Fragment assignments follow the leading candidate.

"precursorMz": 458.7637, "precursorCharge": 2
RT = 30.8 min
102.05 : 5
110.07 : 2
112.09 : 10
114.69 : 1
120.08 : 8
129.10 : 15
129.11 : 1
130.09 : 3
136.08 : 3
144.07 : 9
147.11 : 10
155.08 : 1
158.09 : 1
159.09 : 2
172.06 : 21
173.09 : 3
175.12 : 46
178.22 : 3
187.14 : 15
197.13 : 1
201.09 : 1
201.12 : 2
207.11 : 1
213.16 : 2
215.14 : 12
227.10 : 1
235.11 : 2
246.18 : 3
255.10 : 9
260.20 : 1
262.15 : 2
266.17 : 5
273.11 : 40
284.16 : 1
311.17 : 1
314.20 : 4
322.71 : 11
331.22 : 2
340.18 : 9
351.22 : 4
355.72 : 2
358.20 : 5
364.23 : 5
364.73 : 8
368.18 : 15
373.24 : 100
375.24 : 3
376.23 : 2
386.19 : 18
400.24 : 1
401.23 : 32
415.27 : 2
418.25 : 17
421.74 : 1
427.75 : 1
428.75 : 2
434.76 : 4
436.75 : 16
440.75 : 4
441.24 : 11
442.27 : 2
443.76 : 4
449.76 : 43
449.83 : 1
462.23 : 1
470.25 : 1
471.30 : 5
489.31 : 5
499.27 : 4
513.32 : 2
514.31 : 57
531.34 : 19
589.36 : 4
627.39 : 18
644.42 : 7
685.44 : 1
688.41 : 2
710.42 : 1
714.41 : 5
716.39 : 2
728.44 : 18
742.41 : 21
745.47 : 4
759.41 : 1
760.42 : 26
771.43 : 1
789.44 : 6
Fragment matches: y1 at 175.12 | y2 at 331.22 | y3 at 418.25 | y4 at 531.34 | y4++ at 266.17 | y5 at 644.42 | y5++ at 322.71 | y6 at 745.47 | y6++ at 373.24 | b1 at 172.06 | b2 at 273.11 | b3 at 386.19 | b4 at 499.27 | b6 at 742.41 | y1-NH3 at 158.09 | y2-NH3 at 314.20 | y3-H2O at 400.24 | y3-NH3 at 401.23 | y4-H2O at 513.32 | y4-NH3 at 514.31 | y5-NH3 at 627.39 | y6-NH3 at 728.44 | y6-H2O++ at 364.23 | y6-NH3++ at 364.73 | b2-H2O at 255.10 | b3-H2O at 368.18 | a1 at 144.07 | a3 at 358.20 | a6 at 714.41 | precursor-H2O++ at 449.76 | int(TL-CO) at 187.14 | int(TL-H2O) at 197.13 | int(LS) at 201.12 | int(TL) at 215.14 | imm(E) at 102.05 | imm(R-NH3) at 112.09 | imm(R) at 129.11
Best hit: [Acetyl]-ETLLSRR
Probability: 90%
Explained intensity: 76%
Observed mass: 915.513 Da

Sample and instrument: Conditions of this sample: run type: standard; material: synthetic tryptic peptide pool. Instrument: Orbitrap Fusion ETD; fragmentation: HCD. Source: synthetic peptides.